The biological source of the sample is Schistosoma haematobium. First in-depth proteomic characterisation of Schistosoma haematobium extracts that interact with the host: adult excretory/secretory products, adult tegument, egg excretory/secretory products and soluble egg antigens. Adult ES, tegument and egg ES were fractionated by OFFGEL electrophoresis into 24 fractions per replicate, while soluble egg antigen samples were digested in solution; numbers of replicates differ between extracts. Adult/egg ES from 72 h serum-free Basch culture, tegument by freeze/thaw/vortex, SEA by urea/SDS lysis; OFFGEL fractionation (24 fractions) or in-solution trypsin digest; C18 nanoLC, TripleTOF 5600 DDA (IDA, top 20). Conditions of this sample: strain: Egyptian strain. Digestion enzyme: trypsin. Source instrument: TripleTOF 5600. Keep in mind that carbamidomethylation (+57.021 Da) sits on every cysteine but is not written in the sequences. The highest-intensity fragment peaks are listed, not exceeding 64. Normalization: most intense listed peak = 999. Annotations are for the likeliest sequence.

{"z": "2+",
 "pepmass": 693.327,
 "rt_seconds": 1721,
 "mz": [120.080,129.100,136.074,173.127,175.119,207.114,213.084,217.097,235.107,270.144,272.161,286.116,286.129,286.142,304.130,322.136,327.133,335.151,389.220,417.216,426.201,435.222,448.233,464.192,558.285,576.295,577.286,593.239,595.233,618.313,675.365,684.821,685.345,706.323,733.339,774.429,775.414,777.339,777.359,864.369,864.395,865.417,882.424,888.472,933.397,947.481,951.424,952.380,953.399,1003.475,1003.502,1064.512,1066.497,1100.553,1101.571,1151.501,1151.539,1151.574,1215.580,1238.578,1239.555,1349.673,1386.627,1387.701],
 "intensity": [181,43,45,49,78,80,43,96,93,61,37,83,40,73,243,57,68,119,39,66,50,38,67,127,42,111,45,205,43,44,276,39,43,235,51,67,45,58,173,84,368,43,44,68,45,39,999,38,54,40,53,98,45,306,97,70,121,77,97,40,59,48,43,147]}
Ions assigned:
951.424,y8
864.395,y7
304.130,b3-H2O
706.323,y5
593.239,y4
120.080,F immonium
777.359,y6
464.192,y3
1151.539,y10
335.151,y2
1064.512,y9
217.097,b2-H2O
235.107,b2
207.114,a2
175.119,y1
417.216,b4-H2O
322.136,b3
933.397,y8-H2O
1238.578,y11
684.821,precursor-NH3++
435.222,b4
272.161,internal SAI
Suggested sequence: FSSLSSAIEECR
Conf.: confident
Modified residues: only the fixed ones
Formula: C57H92N16O22S
Calculated mass: 1384.6293 Da
Intensity explained: 55%
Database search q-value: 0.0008
Observed mass: 1384.639 Da
Order not fixed by the main ion series: none